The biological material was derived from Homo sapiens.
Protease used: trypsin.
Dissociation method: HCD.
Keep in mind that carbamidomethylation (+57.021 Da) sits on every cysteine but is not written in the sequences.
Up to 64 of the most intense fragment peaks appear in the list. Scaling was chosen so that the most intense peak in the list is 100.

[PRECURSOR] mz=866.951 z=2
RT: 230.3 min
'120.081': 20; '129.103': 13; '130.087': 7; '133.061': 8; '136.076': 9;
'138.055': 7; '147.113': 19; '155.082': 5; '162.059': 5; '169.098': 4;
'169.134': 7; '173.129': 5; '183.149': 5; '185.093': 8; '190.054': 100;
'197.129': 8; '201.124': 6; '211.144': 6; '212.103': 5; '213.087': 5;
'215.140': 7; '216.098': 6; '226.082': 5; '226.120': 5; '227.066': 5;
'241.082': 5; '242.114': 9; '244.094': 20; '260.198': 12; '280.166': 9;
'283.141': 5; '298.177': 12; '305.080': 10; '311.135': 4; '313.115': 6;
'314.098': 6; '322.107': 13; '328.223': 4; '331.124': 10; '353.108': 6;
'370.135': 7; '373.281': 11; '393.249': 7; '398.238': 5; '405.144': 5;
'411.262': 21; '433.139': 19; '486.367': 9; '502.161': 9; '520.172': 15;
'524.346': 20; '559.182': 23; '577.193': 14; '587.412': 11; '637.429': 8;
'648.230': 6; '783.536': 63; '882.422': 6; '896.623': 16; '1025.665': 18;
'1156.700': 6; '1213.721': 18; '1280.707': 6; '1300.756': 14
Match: [+42.0106]-M[+15.9949]DQSGMEIPVTLIIK
Assignment confidence: near certain, 99%
Molecular formula: C75H129N17O25S2
Monoisotopic mass: 1731.8787 Da
Explained intensity: 78%
Cleavages seen: 13 of 14
From protein: Homocysteine-responsive endoplasmic reticulum-resident ubiquitin-like domain member 2 protein (HERPUD2, Q9BSE4)
Protein positions: 1-15
Species: Homo sapiens
Residues the ladder does not order: P9-V10
Matched peaks: 129.103 y1-H2O, 130.087 y1-NH3, 147.113 y1, 162.059 a1, 169.134 internal PV-CO, 173.129 internal VT-CO, 183.149 internal IP-CO, 190.054 b1, 197.129 internal PV, 201.124 internal VT, 211.144 internal IP, 215.140 internal TL, 216.098 internal QS, 241.082 b2-CH4SO, 244.094 internal DQ, 260.198 y2, 280.166 internal PVT-H2O, 298.177 internal PVT, 305.080 b2, 313.115 internal DQS-H2O, 328.223 internal TLI, 331.124 internal DQS, 373.281 y3, 405.144 a3, 411.262 internal IPVT, 433.139 b3, 486.367 y4, 502.161 b4-H2O, 520.172 b4, 524.346 internal PVTLI, 559.182 b5-H2O, 577.193 b5, 587.412 y5, 637.429 internal PVTLII, 783.536 y7, 896.623 y8, 1025.665 y9, 1156.700 y10, 1213.721 y11, 1300.756 y12